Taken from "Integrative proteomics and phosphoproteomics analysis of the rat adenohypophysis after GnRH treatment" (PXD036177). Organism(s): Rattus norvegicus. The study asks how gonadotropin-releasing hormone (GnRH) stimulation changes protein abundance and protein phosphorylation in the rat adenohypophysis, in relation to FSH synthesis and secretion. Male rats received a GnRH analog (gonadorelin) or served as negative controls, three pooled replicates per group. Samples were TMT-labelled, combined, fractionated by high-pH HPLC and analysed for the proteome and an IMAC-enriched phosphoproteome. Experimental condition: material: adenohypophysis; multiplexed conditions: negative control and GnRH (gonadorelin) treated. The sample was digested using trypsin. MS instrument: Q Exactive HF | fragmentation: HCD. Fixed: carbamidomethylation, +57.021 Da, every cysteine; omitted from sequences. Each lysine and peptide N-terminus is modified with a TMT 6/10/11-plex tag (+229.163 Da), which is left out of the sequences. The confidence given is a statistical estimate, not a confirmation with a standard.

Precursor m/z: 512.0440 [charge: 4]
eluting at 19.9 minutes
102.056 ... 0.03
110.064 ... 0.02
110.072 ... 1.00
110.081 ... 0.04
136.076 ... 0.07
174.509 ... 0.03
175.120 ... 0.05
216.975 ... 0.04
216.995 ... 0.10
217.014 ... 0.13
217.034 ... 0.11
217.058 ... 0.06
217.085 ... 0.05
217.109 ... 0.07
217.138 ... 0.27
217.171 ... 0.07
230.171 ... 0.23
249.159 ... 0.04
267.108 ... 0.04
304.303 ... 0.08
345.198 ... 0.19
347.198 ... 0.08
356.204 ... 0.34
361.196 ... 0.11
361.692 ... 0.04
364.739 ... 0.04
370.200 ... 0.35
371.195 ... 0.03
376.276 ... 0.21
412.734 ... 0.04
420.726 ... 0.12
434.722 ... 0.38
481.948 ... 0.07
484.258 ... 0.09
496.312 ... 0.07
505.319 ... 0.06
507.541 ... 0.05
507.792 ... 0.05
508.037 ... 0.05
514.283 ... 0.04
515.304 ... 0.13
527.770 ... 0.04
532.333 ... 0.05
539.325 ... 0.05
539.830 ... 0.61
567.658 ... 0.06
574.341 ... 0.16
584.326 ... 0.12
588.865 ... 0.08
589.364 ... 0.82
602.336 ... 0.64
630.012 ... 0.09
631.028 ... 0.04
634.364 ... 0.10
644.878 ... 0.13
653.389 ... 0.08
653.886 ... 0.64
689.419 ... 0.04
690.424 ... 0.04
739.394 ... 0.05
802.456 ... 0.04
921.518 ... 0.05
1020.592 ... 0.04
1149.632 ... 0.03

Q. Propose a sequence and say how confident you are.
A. {"DLGSHEVSKEEK": 0.99}

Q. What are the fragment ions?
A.
| m/z | ion |
|---|---|
| 376.276 | y1 |
| 505.319 | y2 |
| 634.364 | y3 |
| 496.312 | y4 2+ |
| 539.830 | y5 2+ |
| 589.364 | y6 2+ |
| 653.886 | y7 2+ |
| 481.948 | y8 3+ |
| 567.658 | y11 3+ |
| 345.198 | b1 |
| 515.304 | b3 |
| 602.336 | b4 |
| 739.394 | b5 |
| 370.200 | b5 2+ |
| 434.722 | b6 2+ |
| 484.258 | b7 2+ |
| 527.770 | b8 2+ |
| 514.283 | b10 3+ |
| 644.878 | y7-H2O 2+ |
| 584.326 | b4-H2O |
| 361.196 | b5-H2O 2+ |
| 574.341 | a4 |
| 507.541 | p-H2O 4+ |
| 507.792 | p-NH3 4+ |
| 267.108 | HE internal |
| 102.056 | E immonium |
| 110.072 | H immonium |
| 230.171 | whole tag |

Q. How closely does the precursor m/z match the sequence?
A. Calculated m/z: 512.0425; error: +2.9 ppm.

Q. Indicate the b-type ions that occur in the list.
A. b1, b3, b4, b5, b6, b7, b8 and b10.

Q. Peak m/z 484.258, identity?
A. At m/z 484.258: b7 2+, corresponding to the first 7 residues (DLGSHEV), charge 2+.

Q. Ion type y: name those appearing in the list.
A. y1, y2, y3, y4, y5, y6, y7, y8 and y11.